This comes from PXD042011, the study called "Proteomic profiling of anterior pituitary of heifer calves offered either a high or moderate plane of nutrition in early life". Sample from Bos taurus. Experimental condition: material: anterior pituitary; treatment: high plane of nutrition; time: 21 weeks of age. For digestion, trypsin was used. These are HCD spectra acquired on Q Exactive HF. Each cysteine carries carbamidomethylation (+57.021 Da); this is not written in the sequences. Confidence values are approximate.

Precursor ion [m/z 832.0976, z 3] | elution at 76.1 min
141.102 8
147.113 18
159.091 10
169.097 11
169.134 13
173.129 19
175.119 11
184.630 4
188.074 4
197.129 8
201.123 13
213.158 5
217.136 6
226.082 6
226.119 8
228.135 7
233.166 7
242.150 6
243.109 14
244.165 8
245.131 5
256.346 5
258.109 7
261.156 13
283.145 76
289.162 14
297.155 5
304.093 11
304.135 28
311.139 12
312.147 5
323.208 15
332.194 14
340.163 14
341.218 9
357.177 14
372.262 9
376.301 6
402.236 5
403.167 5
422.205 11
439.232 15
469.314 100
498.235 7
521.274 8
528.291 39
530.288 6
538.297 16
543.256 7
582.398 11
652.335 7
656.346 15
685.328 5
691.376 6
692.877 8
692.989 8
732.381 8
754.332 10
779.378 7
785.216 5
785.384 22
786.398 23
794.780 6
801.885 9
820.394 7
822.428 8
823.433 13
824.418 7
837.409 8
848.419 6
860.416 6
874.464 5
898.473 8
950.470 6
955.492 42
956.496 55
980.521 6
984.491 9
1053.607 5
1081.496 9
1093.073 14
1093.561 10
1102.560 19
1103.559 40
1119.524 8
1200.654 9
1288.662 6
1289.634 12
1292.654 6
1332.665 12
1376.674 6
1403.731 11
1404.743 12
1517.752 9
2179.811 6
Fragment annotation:
147.113: y1
372.262: y3
469.314: y4
582.398: y5
1053.607: y9
1200.654: y10
1404.743: y12
311.139: b2
848.419: b8
283.145: a2
226.119: internal-PAG
243.109: internal-AGN
323.208: internal-PPK
340.163: internal-PAGN
439.232: internal-PAGNV
538.297: internal-PAGNVV
ID: YFPAGNVVNQGFFEENVLPPKK
Match probability: 0.90
Could also be: none close
Calculated mass: 2493.2692 Da
Precursor mass error: +0.7 ppm
Share of listed intensity explained: 28%
Protein match: Golgi-associated plant pathogenesis-related protein 1 (GLIPR2, A0AAA9S0R6)
Protein positions: 176-197
Protein's organism: Bos taurus
Order not shown by the fragments: Y1-F2, P3-V8, N9-Q10, G11-F12, E14-V17, P20-K21